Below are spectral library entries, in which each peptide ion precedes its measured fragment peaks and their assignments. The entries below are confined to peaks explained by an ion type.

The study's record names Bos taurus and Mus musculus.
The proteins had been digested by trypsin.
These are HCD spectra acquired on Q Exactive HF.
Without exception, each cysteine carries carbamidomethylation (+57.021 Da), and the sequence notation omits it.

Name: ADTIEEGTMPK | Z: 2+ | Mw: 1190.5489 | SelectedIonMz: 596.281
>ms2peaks
244.165; 100 [y2]
791.359; 70 [y7]
187.144; 50 [int. TI-CO]
288.118; 41 [b3]
129.102; 38 [y1-H2O]
270.109; 35 [b3-H2O]
86.097; 33 [imm(L/I)]
187.071; 31 [b2]
662.318; 28 [y6]
533.277; 23 [y5]
147.113; 19 [y1]
904.444; 18 [y8]
773.344; 16 [y7-H2O]
375.206; 16 [y3]
215.139; 15 [int. TI]
226.155; 14 [y2-H2O]
159.076; 14 [a2]
84.081; 9 [imm(K-NH3)]
217.081; 9 [int. DT]
383.192; 8 [b4-H2O]
417.159; 8 [int. EEGT]
1005.488; 7 [y9]
197.128; 7 [int. TI-H2O]
130.086; 7 [y1-NH3]
243.134; 7 [int. IE]
373.208; 5 [a4]
84.045; 4 [imm(E-H2O)]
644.308; 4 [y6-H2O]
316.113; 4 [int. EEG]
476.253; 4 [y4]
102.055; 3 [imm(E)]
241.082; 3 [int. EE-H2O]
199.071; 3 [int. DT-H2O]
401.203; 3 [b4]
259.094; 3 [int. EE]
225.124; 2 [int. IE-H2O]
104.053; 2 [imm(M)]
Confidence in the match: 99%

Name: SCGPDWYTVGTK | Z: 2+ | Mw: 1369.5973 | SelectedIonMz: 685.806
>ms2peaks
1123.542; 100 [y10]
668.362; 87 [y6]
305.181; 85 [y3]
505.297; 83 [y5]
248.069; 80 [b2]
854.439; 58 [y7]
129.102; 53 [y1-H2O]
1066.515; 51 [y9]
404.250; 51 [y4]
220.075; 47 [a2]
969.471; 42 [y8]
270.109; 33 [int. GPD]
147.113; 29 [y1]
533.765; 26 [y9^2]
305.093; 22 [b3]
248.160; 18 [y2]
159.092; 16 [imm(W)]
399.166; 16 [int. PDW]
1105.522; 16 [y10-H2O]
136.076; 13 [imm(Y)]
130.087; 11 [y1-NH3]
650.354; 10 [y6-H2O]
456.190; 9 [int. GPDW]
287.169; 8 [y3-H2O]
133.043; 8 [imm(C(cam))]
836.431; 7 [y7-H2O]
230.147; 6 [y2-H2O]
487.289; 6 [y5-H2O]
430.140; 6 [int. CGPD]
287.080; 6 [b3-H2O]
499.156; 6 [b5-H2O]
386.240; 5 [y4-H2O]
Confidence in the match: 99%